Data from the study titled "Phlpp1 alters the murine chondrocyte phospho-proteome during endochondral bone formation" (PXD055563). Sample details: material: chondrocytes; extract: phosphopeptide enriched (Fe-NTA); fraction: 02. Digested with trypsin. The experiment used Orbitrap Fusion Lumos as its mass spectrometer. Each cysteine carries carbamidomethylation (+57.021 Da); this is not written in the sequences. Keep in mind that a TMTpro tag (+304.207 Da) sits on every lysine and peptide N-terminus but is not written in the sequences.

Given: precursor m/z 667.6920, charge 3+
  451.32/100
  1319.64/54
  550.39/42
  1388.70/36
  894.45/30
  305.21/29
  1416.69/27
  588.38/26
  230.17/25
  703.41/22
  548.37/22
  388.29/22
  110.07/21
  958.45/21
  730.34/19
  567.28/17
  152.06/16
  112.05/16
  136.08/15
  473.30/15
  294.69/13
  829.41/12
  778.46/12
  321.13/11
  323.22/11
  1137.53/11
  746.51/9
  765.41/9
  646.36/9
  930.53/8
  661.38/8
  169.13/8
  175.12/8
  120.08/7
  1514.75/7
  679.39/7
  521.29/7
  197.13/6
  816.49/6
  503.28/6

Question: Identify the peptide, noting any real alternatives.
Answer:
1. M(ox)DYVEINIDHK, 99%

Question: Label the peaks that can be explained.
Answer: {"H immonium": 110.07, "Y immonium": 136.08, "y2++": 294.69, "tag ion": 305.21, "y1+": 451.32, "b2-CH4SO+": 503.28, "b2+": 567.28, "y2+": 588.38, "precursor-CH4SO+++": 646.36, "y3+": 703.41, "b3+": 730.34, "b4-CH4SO+": 765.41, "y4+": 816.49, "b4+": 829.41, "b5-CH4SO+": 894.45, "y5+": 930.53, "b5+": 958.45}

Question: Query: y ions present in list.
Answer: y1, y2, y3, y4 and y5.

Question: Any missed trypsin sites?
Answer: Missed cleavages: none.